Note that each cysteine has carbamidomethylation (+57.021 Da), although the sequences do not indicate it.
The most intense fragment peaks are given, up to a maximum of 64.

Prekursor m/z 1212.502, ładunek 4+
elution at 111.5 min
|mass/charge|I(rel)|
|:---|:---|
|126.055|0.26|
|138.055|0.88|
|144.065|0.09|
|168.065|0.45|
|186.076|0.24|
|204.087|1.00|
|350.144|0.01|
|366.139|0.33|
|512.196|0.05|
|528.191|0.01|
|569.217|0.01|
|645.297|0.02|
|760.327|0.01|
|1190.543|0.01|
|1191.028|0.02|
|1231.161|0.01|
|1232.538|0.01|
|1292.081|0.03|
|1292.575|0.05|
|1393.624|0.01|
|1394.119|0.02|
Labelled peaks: no assignments
Ranked matches: unassigned
Precursor neutral mass: 4845.979 Da

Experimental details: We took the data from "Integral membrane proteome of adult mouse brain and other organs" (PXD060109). The sample analysed here came from Mus musculus. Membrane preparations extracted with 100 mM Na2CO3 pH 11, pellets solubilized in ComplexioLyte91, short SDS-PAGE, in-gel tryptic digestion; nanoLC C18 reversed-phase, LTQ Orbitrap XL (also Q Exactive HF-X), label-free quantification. Experimental condition: genotype: wild type; material: forebrain; extract: integral membrane fraction (carbonate-extracted); time: adult. Digestion: trypsin.